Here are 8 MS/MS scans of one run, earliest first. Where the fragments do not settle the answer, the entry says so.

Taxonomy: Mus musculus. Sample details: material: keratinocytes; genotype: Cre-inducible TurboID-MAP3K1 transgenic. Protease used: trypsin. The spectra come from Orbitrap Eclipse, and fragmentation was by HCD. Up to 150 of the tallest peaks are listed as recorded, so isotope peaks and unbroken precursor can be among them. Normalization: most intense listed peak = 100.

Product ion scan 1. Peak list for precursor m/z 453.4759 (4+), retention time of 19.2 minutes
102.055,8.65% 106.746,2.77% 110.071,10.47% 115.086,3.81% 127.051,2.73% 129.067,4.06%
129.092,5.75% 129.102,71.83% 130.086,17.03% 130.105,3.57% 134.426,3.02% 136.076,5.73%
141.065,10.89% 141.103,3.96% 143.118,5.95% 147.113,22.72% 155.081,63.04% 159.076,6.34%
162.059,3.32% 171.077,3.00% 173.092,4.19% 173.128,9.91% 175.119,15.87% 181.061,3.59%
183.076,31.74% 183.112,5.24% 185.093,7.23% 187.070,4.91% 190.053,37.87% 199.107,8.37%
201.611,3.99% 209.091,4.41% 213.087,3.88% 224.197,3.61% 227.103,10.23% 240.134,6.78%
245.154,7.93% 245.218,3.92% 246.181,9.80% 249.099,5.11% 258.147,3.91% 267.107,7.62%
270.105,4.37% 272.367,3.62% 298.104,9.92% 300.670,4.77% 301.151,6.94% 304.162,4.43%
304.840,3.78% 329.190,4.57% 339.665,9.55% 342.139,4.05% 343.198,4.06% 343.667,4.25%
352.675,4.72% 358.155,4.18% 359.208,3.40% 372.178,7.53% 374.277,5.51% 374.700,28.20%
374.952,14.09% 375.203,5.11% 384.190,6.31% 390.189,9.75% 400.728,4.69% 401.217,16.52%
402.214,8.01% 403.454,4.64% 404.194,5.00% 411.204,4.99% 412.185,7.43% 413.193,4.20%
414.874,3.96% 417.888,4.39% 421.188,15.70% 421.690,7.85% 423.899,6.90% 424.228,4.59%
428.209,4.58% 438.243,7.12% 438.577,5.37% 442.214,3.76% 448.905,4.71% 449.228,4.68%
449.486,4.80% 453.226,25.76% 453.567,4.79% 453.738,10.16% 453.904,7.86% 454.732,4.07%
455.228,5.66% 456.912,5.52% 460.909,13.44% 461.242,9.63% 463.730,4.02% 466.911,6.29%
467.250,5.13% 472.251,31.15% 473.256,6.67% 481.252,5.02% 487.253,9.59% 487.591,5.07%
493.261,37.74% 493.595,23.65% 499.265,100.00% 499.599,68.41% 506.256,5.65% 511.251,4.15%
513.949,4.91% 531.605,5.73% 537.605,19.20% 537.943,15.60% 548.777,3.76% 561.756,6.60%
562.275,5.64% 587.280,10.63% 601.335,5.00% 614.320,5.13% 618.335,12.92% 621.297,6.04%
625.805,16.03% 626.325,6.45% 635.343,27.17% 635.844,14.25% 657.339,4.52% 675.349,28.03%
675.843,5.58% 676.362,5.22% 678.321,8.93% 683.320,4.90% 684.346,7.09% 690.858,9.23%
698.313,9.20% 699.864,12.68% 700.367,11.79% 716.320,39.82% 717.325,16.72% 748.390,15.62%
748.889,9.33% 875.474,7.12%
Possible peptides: unidentified

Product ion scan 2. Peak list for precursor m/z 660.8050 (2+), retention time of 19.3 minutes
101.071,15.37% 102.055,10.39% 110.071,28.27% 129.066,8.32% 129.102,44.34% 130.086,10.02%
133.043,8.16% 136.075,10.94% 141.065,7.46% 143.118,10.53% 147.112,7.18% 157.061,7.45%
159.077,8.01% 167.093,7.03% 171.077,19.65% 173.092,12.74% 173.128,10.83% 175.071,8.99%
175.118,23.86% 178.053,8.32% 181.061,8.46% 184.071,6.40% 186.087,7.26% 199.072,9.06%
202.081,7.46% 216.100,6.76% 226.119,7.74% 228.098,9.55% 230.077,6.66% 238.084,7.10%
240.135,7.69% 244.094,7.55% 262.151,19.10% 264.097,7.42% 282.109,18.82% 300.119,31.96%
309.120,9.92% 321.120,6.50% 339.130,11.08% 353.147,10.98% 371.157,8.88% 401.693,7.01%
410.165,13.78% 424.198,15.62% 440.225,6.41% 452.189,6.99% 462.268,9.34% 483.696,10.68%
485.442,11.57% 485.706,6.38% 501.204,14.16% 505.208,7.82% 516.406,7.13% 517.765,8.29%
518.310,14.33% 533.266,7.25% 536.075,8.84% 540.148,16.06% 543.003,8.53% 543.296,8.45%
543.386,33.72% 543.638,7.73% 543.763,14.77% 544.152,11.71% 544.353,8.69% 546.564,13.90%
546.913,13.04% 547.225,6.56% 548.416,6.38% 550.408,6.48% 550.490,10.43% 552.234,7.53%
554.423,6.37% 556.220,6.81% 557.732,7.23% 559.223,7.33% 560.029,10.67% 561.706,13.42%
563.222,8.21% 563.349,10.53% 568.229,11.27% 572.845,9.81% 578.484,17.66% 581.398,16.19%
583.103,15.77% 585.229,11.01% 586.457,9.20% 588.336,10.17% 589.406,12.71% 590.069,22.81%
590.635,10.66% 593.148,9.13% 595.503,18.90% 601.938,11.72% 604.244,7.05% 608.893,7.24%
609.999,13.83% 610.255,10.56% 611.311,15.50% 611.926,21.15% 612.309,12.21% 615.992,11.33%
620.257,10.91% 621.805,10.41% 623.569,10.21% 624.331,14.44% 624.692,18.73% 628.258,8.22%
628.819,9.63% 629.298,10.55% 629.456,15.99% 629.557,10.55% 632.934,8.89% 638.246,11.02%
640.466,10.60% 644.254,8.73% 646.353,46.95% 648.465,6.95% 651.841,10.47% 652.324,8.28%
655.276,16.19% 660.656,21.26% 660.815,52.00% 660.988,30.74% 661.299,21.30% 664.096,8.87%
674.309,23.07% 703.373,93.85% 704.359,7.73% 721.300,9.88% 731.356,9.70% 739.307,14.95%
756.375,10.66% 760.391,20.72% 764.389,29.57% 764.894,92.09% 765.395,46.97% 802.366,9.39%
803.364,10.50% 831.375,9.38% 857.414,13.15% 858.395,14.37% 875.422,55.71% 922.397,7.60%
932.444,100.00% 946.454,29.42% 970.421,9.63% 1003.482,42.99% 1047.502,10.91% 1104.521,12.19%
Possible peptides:
  ESTAGD[Carbamidomethyl]GPSTVSR (prob. 75%)
Fragment ions: a1+ 102.055, y1+ 175.118, b2-H2O+ 199.072, y2+ 262.151, b3-H2O+ 300.119, b4-H2O+ 371.157, y4+ 462.268, y11-H2O++ 543.763, y6+ 646.353, y7+ 703.373, y8-H2O+ 857.414, y8-NH3+ 858.395, y8+ 875.422, y9+ 932.444, y10+ 1003.482, y11+ 1104.521

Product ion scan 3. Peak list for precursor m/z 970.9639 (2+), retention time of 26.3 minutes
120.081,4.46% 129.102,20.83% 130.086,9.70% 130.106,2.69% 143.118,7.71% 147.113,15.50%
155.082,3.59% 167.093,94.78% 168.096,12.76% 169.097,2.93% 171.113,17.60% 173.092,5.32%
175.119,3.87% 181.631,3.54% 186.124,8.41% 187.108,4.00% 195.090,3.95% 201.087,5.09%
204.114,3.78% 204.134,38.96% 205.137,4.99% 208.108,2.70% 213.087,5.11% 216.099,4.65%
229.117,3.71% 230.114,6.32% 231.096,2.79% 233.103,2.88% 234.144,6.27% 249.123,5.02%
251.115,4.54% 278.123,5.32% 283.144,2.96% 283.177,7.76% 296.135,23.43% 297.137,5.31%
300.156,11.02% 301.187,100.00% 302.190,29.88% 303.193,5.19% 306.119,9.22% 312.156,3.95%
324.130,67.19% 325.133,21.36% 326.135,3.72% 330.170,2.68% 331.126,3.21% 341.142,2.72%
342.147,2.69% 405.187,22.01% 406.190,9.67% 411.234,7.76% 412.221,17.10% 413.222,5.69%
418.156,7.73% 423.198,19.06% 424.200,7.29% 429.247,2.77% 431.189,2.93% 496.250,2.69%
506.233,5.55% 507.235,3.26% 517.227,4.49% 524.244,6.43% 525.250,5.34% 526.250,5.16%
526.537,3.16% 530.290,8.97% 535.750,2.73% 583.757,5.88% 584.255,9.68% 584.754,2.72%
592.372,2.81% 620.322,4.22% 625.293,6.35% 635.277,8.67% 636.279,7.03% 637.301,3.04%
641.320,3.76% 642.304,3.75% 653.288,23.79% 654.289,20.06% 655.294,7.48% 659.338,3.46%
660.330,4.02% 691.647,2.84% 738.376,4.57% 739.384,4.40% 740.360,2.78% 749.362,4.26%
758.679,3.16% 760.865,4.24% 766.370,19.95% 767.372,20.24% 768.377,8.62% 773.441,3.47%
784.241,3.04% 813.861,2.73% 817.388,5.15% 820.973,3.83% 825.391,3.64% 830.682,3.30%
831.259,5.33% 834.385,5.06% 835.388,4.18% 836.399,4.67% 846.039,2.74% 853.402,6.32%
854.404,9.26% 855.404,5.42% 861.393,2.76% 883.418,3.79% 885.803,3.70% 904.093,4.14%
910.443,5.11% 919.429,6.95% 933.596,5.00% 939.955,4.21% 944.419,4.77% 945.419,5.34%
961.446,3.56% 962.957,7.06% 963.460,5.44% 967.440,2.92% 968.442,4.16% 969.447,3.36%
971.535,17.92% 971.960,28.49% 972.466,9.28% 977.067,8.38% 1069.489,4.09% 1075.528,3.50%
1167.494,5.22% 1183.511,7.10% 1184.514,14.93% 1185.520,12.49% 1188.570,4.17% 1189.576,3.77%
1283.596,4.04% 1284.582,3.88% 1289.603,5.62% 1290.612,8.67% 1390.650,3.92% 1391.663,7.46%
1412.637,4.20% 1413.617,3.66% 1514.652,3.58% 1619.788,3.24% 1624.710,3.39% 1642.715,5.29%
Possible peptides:
  [Carbamidomethyl]-HEVTEISNTDVETQPGK (prob. 70%)
  H[Carbamidomethyl]EVTEISNTDVETQPGK (prob. 10%)
  HE[Carbamidomethyl]VTEISNTDVETQPGK (prob. 5%)
Localization is not certain.
Fragment ions for the first candidate: y1-H2O+ 129.102, y1-NH3+ 130.086, y1-H2O+ isotope 130.106, y1+ 147.113, int. PG 155.082, a1+ 167.093, a1+ isotope 168.096, a1+ 2nd isotope 169.097, y2-H2O+ 186.124, y2-NH3+ 187.108, b1+ 195.090, y2+ 204.134, y2+ isotope 205.137, int. TE-H2O 213.087, int. NT 216.099, int. EV 229.117, int. TQ 230.114, int. TE 231.096, y3-H2O+ 283.177, a2+ 296.135, a2+ isotope 297.137, y3+ 301.187, y3+ isotope 302.190, y3+ 2nd isotope 303.193, b2-H2O+ 306.119, b2+ 324.130, b2+ isotope 325.133, b2+ 2nd isotope 326.135, int. NTD 331.126, b3-H2O+ 405.187, b3-H2O+ isotope 406.190, y4-H2O+ 411.234, y4-NH3+ 412.221, y4-NH3+ isotope 413.222, int. SNTD 418.156, b3+ 423.198, b3+ isotope 424.200, y4+ 429.247, a4+ 496.250, b4-H2O+ 506.233, b4-H2O+ isotope 507.235, b4+ 524.244, y5+ 530.290, y10-H2O++ 535.750, b10-NH3++ 583.757, a5+ 625.293, b5-H2O+ 635.277, b5-H2O+ isotope 636.279, y6-H2O+ 641.320, y6-NH3+ 642.304, b5+ 653.288, b5+ isotope 654.289, b5+ 2nd isotope 655.294, y6+ 659.338, a6+ 738.376, a6+ isotope 739.384, b6+ 766.370, b7+ 853.402, b8+ 967.440, b10+ 1183.511

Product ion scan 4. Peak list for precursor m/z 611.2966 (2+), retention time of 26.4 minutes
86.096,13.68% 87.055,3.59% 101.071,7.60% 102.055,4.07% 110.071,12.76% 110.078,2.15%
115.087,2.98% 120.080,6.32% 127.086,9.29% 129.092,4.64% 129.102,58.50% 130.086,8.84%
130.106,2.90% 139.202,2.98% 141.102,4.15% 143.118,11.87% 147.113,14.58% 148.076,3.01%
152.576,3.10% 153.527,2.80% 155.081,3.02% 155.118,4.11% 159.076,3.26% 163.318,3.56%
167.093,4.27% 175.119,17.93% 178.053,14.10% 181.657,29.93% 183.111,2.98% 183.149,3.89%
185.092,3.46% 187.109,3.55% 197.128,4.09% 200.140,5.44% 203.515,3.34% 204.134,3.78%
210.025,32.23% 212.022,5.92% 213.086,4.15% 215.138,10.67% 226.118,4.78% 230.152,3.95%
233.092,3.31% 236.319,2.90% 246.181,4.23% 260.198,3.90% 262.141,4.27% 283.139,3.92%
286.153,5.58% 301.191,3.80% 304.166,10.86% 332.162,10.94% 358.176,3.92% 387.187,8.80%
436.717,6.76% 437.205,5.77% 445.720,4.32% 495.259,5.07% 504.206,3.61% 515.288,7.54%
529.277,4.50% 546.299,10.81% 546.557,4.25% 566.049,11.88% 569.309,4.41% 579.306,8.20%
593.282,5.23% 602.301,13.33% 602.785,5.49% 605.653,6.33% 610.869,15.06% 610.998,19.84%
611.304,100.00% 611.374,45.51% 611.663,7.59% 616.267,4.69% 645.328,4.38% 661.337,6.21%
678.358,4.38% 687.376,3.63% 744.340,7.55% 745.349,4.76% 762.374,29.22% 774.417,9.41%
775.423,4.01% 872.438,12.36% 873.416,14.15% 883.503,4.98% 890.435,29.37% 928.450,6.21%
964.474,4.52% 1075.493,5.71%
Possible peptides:
  [Formyl]-FGVQTDRQDK (prob. 85%)
Fragment ions: imm(Q) 101.071, imm(F) 120.080, y1-H2O+ 129.102, y1-NH3+ 130.086, y1-H2O+ isotope 130.106, y1+ 147.113, a1+ 148.076, b2+ 233.092, y2+ 262.141, a3+ 304.166, b3+ 332.162, y7-H2O++ 436.717, y7-NH3++ 437.205, y7++ 445.720, y8++ 495.259, y4-NH3+ 529.277, y4+ 546.299, prec-H2O++ 602.301, prec-NH3++ 602.785, y5+ 661.337, y6+ 762.374, y7-H2O+ 872.438, y7-NH3+ 873.416, y7+ 890.435, b9+ 1075.493

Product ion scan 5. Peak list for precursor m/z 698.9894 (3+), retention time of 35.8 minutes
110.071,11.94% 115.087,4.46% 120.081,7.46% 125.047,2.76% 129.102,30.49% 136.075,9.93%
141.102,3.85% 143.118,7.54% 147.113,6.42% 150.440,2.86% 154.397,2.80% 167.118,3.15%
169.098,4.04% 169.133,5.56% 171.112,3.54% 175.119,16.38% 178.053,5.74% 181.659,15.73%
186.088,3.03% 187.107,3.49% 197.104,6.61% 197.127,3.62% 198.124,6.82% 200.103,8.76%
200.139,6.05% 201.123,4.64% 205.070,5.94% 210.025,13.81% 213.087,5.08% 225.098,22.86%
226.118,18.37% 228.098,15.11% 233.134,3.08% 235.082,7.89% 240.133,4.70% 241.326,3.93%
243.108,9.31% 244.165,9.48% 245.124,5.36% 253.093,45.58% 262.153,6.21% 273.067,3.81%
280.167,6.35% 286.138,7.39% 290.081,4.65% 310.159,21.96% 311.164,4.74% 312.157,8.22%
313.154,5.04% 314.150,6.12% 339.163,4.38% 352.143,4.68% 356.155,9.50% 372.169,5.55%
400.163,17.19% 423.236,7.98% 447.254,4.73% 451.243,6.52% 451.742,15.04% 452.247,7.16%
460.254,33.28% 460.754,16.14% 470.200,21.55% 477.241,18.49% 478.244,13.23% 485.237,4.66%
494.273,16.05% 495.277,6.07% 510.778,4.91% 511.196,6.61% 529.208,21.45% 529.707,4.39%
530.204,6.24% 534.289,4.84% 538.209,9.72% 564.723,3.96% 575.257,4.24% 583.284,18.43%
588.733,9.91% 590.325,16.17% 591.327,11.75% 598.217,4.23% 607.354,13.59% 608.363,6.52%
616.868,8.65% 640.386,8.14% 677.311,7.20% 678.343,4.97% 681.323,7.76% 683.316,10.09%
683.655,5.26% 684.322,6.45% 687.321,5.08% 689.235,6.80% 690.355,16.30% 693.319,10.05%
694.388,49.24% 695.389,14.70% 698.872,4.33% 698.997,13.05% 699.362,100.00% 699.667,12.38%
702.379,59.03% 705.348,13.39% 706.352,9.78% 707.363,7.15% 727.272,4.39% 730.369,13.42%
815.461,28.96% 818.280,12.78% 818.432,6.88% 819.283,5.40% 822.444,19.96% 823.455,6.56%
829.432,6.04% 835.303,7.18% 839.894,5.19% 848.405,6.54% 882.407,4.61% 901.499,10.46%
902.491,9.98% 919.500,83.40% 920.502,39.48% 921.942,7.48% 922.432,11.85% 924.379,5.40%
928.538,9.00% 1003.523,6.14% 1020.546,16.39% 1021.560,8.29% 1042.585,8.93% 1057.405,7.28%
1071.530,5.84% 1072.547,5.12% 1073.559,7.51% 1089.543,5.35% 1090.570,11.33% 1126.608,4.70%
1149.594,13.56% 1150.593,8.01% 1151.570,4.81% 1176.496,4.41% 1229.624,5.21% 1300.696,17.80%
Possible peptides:
  [Formyl]-SHFEC[Carbamidomethyl]EKETPQSLAFTR (prob. 85%)
Fragment ions: imm(H) 110.071, imm(F) 120.081, y1+ 175.119, int. PQ-CO 198.124, int. SL 201.123, a2+ 225.098, int. PQ 226.118, b2-H2O+ 235.082, b2+ 253.093, int. EC[Carbamidomethyl] 290.081, a3+ 372.169, b3+ 400.163, y3+ 423.236, y8-H2O++ 451.243, y8-NH3++ 451.742, y8-NH3++ isotope 452.247, y8++ 460.254, y8++ isotope 460.754, y4-NH3+ 477.241, y4+ 494.273, y4+ isotope 495.277, y9++ 510.778, b4-H2O+ 511.196, b4+ 529.208, b8++ 538.209, b9++ 588.733, y5-NH3+ 590.325, y5-NH3+ isotope 591.327, y5+ 607.354, y5+ isotope 608.363, b5+ 689.235, prec-NH3+++ 693.319, y6+ 694.388, y6+ isotope 695.389, b6+ 818.280, b6+ isotope 819.283, y7+ 822.444, y14-NH3++ 839.894, y14++ 848.405, y8-H2O+ 901.499, y8+ 919.500, y8+ isotope 920.502, y15++ 921.942, y9-NH3+ 1003.523, y9+ 1020.546, b8-H2O+ 1057.405, y10+ 1149.594, y10+ isotope 1150.593

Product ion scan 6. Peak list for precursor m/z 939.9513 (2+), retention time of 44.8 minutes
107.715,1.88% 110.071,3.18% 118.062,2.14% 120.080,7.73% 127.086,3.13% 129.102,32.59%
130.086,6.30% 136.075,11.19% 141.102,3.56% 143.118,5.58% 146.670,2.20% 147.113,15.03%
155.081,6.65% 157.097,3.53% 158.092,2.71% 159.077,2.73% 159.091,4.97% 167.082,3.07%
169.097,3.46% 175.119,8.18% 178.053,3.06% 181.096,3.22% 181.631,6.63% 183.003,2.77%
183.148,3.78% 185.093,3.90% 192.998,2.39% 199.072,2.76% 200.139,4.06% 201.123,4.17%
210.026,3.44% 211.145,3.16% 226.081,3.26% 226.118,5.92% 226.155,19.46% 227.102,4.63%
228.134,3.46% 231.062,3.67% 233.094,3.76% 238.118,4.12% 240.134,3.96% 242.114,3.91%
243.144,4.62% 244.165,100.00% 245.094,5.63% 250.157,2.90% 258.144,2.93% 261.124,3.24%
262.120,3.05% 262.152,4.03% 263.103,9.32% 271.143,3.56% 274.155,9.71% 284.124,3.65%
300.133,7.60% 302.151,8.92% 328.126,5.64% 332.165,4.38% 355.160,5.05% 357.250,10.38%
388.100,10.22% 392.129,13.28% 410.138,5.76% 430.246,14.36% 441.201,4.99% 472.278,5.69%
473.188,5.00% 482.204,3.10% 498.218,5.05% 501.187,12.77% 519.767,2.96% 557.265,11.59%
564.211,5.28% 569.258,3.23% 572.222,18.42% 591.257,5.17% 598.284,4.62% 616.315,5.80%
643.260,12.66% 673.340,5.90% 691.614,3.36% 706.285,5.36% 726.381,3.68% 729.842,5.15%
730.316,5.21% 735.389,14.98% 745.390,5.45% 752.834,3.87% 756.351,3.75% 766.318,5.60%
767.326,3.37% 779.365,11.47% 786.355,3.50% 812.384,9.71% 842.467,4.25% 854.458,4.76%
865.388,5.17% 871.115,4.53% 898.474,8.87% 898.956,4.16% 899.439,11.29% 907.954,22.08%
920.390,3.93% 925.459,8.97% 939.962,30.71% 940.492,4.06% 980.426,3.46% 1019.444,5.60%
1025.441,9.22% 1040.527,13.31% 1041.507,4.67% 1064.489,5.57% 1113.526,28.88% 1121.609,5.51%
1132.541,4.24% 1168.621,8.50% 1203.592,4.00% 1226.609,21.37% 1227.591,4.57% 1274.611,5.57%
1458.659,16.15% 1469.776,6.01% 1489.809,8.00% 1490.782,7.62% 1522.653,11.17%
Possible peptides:
  [Formyl]-FSM[Oxidation]PGFKGEGPEVDIPK (prob. 75%)
  FS[Formyl]M[Oxidation]PGFKGEGPEVDIPK (prob. 10%)
Localization is not certain.
Fragment ions for the first candidate: imm(F) 120.080, y1-H2O+ 129.102, y1-NH3+ 130.086, y1+ 147.113, y2-H2O+ 226.155, y2+ 244.165, b2-H2O+ 245.094, b2+ 263.103, int. EGP 284.124, int. PGF 302.151, y3+ 357.250, b3-H2O+ 392.129, b3+ 410.138, int. PGFK 430.246, int. PEVD 441.201, y4+ 472.278, b5+ 564.211, y14-H2O++ 726.381, y14++ 735.389, y8+ 854.458, prec-CH4SO++ 907.954, b9+ 1025.441, y10+ 1040.527, y11+ 1168.621, b14-CH4SO+ 1458.659, y14+ 1469.776, b14+ 1522.653

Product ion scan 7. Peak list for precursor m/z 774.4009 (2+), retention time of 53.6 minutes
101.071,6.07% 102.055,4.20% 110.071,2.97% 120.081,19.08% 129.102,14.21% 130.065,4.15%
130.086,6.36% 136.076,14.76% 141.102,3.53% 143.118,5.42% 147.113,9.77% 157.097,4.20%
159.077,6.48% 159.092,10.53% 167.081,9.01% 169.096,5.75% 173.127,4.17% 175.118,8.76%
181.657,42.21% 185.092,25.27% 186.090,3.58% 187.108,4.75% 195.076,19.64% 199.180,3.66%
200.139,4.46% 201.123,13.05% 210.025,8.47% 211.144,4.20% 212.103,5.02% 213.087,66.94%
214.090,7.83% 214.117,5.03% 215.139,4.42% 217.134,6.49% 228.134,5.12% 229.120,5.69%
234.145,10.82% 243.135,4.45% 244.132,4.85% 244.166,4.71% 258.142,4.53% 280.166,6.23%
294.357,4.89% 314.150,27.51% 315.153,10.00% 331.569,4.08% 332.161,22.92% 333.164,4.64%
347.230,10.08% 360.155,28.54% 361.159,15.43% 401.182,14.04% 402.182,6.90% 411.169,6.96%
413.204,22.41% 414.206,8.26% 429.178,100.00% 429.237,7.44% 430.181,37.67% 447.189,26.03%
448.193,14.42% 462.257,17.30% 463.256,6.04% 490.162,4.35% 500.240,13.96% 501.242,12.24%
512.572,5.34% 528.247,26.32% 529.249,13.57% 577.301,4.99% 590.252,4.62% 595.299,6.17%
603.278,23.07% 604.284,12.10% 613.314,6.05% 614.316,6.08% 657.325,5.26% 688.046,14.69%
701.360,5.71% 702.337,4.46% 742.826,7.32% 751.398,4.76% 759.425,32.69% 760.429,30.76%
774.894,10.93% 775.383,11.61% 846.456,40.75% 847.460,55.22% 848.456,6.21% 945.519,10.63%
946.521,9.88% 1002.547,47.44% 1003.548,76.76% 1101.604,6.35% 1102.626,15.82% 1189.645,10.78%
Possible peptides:
  [Formyl]-SPFSVGVSPSLDLSK (prob. 75%)
  SPFS[Formyl]VGVSPSLDLSK (prob. 10%)
Localization is not certain.
Fragment ions for the first candidate: imm(F) 120.081, y1-H2O+ 129.102, y1-NH3+ 130.086, y1+ 147.113, int. VG 157.097, int. SV-H2O 169.096, int. SL-CO 173.127, a2+ 185.092, int. SV 187.108, b2-H2O+ 195.076, int. SL 201.123, b2+ 213.087, b2+ isotope 214.090, int. LD 229.120, y2+ 234.145, a3+ 332.161, a3+ isotope 333.164, y3+ 347.230, b3+ 360.155, b3+ isotope 361.159, int. PSLD 413.204, int. PSLD isotope 414.206, b4-H2O+ 429.178, int. SLDL 429.237, b4-H2O+ isotope 430.181, b4+ 447.189, b4+ isotope 448.193, y4+ 462.257, b5-H2O+ 528.247, b5-H2O+ isotope 529.249, b6+ 603.278, b6+ isotope 604.284, y7+ 759.425, y7+ isotope 760.429, y8+ 846.456, y9+ 945.519, y9+ isotope 946.521, y10+ 1002.547

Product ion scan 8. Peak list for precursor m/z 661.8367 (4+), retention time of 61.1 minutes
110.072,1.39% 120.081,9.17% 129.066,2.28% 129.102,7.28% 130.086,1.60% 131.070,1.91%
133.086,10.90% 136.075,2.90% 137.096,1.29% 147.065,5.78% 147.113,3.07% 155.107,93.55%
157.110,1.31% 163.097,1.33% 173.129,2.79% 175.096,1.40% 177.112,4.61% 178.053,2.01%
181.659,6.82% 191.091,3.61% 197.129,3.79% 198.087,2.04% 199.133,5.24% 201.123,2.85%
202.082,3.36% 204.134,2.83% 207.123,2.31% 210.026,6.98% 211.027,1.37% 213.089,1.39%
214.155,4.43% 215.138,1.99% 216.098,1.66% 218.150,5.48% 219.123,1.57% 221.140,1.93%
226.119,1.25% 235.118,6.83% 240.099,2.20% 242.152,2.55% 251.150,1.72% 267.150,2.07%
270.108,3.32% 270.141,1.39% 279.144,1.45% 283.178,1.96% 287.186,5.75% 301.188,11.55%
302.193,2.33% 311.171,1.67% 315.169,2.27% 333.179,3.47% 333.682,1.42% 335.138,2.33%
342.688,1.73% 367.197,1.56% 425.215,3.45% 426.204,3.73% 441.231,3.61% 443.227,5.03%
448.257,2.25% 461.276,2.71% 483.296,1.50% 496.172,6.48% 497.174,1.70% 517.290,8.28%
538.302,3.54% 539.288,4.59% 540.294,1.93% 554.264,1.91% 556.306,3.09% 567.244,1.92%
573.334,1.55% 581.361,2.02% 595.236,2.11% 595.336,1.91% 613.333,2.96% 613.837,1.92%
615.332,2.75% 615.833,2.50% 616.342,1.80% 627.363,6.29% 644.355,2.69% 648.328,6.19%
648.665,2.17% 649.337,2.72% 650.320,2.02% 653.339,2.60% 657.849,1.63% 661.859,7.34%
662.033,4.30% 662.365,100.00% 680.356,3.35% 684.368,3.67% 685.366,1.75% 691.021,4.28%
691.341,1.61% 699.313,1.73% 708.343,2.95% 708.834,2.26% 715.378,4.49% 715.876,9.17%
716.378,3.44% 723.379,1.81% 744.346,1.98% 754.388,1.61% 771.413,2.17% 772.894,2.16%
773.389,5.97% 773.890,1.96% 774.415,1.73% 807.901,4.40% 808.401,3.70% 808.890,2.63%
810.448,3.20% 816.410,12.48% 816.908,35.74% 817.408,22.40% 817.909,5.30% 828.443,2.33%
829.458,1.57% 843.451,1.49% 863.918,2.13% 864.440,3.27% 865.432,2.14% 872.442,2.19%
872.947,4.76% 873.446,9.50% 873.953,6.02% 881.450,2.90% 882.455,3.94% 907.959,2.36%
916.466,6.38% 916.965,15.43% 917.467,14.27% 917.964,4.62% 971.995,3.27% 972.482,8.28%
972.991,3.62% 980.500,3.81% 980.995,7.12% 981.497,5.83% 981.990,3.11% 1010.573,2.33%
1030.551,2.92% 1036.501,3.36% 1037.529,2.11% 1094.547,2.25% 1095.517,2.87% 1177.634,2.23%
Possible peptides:
  QISNLQQSISDAEQRGEN[Deamidated]ALKDAK (prob. 55%)
  QISNLQQSISDAEQRGENALKDAK with an M+1 precursor (prob. 10%)
  QISNLQQSISDAEQ[Deamidated]RGENALKDAK (prob. 10%)
  QISNLQQ[Deamidated]SISDAEQRGENALKDAK (prob. 5%)
Fragment ions for the first candidate: y1-H2O+ 129.102, y1-NH3+ 130.086, y1+ 147.113, y2-NH3+ 201.123, a2+ 214.155, y2+ 218.150, b2+ 242.152, a3+ 301.188, a3+ isotope 302.193, b3-H2O+ 311.171, y3-H2O+ 315.169, y3+ 333.179, b4-H2O+ 425.215, b4-NH3+ 426.204, b4+ 443.227, y4+ 461.276, b5-H2O+ 538.302, b5-NH3+ 539.288, b5-NH3+ isotope 540.294, b5+ 556.306, y12++ 680.356, b6+ 684.368, b6+ isotope 685.366, y13++ 715.876, y13++ isotope 716.378, y14++ 773.389, y14++ isotope 773.890, y15-H2O++ 807.901, y15-H2O++ isotope 808.401, y15++ 816.908, y15++ isotope 817.408, y15++ 2nd isotope 817.909, y16-H2O++ 864.440, y8-NH3+ 872.442, y16++ 873.446, y16++ isotope 873.953, b8-H2O+ 881.450, b8-NH3+ 882.455, y17-H2O++ 907.959, y17++ 916.965, y17++ isotope 917.467, y17++ 2nd isotope 917.964, y18-H2O++ 971.995, y18-NH3++ 972.482, y18-NH3++ isotope 972.991, y18++ 980.995, y18++ isotope 981.497, y18++ 2nd isotope 981.990, y19-NH3++ 1036.501